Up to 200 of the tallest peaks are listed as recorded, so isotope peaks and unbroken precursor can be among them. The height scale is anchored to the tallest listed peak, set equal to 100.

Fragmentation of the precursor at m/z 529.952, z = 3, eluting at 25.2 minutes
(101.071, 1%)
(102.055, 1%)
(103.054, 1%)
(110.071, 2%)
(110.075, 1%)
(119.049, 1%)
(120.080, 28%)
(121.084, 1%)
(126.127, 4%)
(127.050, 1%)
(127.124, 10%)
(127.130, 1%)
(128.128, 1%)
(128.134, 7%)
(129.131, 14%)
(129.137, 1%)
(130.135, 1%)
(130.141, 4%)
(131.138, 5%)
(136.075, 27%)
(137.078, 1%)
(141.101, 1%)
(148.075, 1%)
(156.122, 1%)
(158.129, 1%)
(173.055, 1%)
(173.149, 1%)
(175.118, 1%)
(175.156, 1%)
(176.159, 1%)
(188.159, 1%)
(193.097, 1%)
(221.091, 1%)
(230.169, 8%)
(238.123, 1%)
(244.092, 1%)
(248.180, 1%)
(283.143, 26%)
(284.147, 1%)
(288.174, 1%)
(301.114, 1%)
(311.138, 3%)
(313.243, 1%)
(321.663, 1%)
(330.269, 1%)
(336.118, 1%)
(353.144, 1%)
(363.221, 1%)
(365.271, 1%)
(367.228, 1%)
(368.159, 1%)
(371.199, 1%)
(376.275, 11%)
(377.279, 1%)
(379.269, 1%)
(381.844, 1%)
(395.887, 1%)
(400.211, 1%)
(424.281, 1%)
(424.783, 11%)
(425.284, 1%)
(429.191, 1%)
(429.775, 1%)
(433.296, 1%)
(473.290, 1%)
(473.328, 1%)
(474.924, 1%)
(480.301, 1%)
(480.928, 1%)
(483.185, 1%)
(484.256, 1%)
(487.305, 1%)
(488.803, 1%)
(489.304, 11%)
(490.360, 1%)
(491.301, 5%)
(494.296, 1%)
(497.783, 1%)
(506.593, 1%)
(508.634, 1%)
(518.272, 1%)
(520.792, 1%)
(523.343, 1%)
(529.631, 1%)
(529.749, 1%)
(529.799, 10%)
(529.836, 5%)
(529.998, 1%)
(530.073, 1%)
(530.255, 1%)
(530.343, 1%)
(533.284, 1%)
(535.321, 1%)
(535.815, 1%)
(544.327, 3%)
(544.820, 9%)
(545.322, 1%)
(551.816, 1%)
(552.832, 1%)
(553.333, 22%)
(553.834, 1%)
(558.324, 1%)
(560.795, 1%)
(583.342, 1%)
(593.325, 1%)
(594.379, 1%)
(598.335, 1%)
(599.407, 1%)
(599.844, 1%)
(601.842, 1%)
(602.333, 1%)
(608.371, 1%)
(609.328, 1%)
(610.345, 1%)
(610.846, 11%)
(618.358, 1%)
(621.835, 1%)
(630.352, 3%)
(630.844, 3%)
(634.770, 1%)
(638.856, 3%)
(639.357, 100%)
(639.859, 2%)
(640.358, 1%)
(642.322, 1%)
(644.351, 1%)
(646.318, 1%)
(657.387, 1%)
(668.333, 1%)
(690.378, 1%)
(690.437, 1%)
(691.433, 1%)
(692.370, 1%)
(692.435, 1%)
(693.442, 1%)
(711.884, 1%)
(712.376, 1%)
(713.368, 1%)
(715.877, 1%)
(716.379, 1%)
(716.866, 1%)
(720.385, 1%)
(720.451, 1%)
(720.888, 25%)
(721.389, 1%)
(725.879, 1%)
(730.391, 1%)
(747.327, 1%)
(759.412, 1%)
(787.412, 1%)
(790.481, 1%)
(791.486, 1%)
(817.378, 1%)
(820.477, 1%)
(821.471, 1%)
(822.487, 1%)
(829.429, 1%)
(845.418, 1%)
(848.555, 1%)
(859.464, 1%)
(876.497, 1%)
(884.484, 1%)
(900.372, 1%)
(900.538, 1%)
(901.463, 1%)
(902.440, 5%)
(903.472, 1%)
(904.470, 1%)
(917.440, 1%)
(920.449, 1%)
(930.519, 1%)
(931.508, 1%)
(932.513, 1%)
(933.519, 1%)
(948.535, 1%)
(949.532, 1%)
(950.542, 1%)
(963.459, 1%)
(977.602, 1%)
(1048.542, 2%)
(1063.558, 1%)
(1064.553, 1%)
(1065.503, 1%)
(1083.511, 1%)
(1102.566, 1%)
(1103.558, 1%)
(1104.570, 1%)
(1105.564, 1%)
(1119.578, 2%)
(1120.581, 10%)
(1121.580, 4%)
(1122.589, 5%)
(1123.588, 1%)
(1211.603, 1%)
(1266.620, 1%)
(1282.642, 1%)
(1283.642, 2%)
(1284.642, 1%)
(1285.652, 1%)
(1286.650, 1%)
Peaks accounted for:
376.275,y1 +K[+229.1629]
491.301,y2 +D
848.555,y3 +K[+229.1629]
424.783,y3 2+
977.602,y4 +E
489.304,y4 2+
553.333,y5 2+ +Q
610.846,y6 2+ +D
639.357,y7 2+ +G
720.888,y8 2+ +Y
480.928,y8 3+
311.138,b2 +FY
368.159,b3 +G
483.185,b4 +D
473.290,y2-H2O
480.301,y4-H2O 2+
544.327,y5-H2O 2+
544.820,y5-NH3 2+
601.842,y6-H2O 2+
602.333,y6-NH3 2+
630.352,y7-H2O 2+
630.844,y7-NH3 2+
711.884,y8-H2O 2+
712.376,y8-NH3 2+
283.143,a2
173.055,internal-GD
193.097,internal-YG-CO
221.091,internal-YG
244.092,internal-DQ
301.114,internal-GDQ
336.118,internal-YGD
487.305,internal-EK[+229.1629]
730.391,internal-DQEK[+229.1629]
101.071,immonium Q
102.055,immonium E
120.080,immonium F
136.075,immonium Y
230.169,whole tag
126.127,reporter
127.124,reporter
127.130,reporter
128.128,reporter
128.134,reporter
129.131,reporter
129.137,reporter
130.135,reporter
130.141,reporter
131.138,reporter
121.084,immonium F isotope
137.078,immonium Y isotope
284.147,a2 isotope
377.279,y1 isotope
425.284,y3 2+ isotope
545.322,y5-NH3 2+ isotope
553.834,y5 2+ isotope
639.859,y7 2+ isotope
640.358,y7 2+ 2nd isotope
721.389,y8 2+ isotope
Best hit: FYGDQEK[+229.1629]DK[+229.1629] (confidence 99%)
Modified residues: a TMT 6/10/11-plex tag on K7 and a TMT 6/10/11-plex tag on K9
Formula: C66[13C]8H112N14[15N]2O22
Explained intensity: 77%
Bond coverage: 8 of 8
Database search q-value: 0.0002
From protein: Calreticulin (CALR, A0ABI8ARZ6)
Location: 56-64
Observed mass: 1586.834 Da
Order not shown by the fragments: none

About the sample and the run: Organism(s): Felis catus. Conditions of this sample: material: kidney cortex. enzyme=trypsin. Mass spectrometer: Orbitrap Fusion Lumos.